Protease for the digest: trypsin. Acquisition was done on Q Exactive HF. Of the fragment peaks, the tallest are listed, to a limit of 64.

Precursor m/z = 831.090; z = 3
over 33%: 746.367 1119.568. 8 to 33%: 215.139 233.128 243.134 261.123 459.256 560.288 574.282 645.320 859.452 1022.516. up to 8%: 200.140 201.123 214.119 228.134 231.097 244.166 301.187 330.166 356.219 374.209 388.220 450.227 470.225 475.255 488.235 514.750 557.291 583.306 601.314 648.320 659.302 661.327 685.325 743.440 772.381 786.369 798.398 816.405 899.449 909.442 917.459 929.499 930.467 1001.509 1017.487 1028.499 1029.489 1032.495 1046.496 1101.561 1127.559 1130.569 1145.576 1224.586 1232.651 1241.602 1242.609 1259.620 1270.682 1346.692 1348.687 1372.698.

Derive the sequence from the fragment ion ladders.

Taking the precursor at m/z 831.090 with its charge of 3+, we get a neutral mass of 2490.248 Da.

y ladder from the C-terminus, baseline water + proton = 19.018:
y2 244.166: +225.148 = perhaps K + P (order unknown)
y3 301.187: +57.021 = G
y4 388.220: +87.033 = S
y5 459.256: +71.036 = A
y6 574.282: +115.026 = D
y7 645.320: +71.038 = A
y8 746.367: +101.047 = T
y9 859.452: +113.085 = L/I
y10 1022.516: +163.064 = Y
y11 1119.568: +97.052 = P
y12 1232.651: +113.083 = L/I
y13 1346.692: +114.041 = N
MH+ exceeds the last y ion by 1144.56, corresponding to an unresolved gap

b series read N-terminus first; origin at a proton (1.007):
b2 243.134: +242.127 = perhaps E + L/I, or K + N (order unknown)
b3 356.219: +113.085 = L/I
b 601.314: +245.095 = perhaps M + N (order unknown)
b 816.405: +215.091 = perhaps N + T, or Q + S (order unknown)
b 917.459: +101.054 = T
b 1046.496: +129.037 = E
b 1145.576: +99.080 = V
b 1259.620: +114.044 = N
b 1372.698: +113.078 = L/I

Partial sequence: [242.127]L[245.095][215.091]TEVNLPYLTADASG[225.148]. L is written for L/I.

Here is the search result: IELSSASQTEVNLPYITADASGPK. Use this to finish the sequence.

242.127: IE, 242.127 by calculation
245.095: SSA, 245.101 by calculation
215.091: SQ, 215.091 by calculation
225.148: PK, 225.148 by calculation
The whole peptide comes to 2490.249 Da, against 2490.248 measured.

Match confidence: 0.99
Identified fragments:
| m/z | ion |
|---|---|
| 200.140 | NL-CO internal |
| 201.123 | LS internal |
| 214.119 | VN internal |
| 215.139 | a2 |
| 228.134 | NL internal |
| 231.097 | TE internal |
| 233.128 | PY-CO internal |
| 243.134 | b2 |
| 244.166 | y2 |
| 261.123 | PY internal |
| 301.187 | y3 |
| 330.166 | ELS internal |
| 356.219 | b3 |
| 374.209 | LPY internal |
| 388.220 | y4 |
| 459.256 | y5 |
| 475.255 | PYIT internal |
| 560.288 | y11 2+ |
| 574.282 | y6 |
| 583.306 | b6-H2O |
| 601.314 | b6 |
| 645.320 | y7 |
| 746.367 | y8 |
| 798.398 | b8-H2O |
| 816.405 | b8 |
| 859.452 | y9 |
| 899.449 | b9-H2O |
| 917.459 | b9 |
| 1022.516 | y10 |
| 1028.499 | b10-H2O |
| 1046.496 | b10 |
| 1101.561 | y11-H2O |
| 1119.568 | y11 |
| 1127.559 | b11-H2O |
| 1145.576 | b11 |
| 1232.651 | y12 |
| 1241.602 | b12-H2O |
| 1242.609 | b12-H2O M+1 |
| 1259.620 | b12 |
| 1346.692 | y13 |
| 1372.698 | b13 |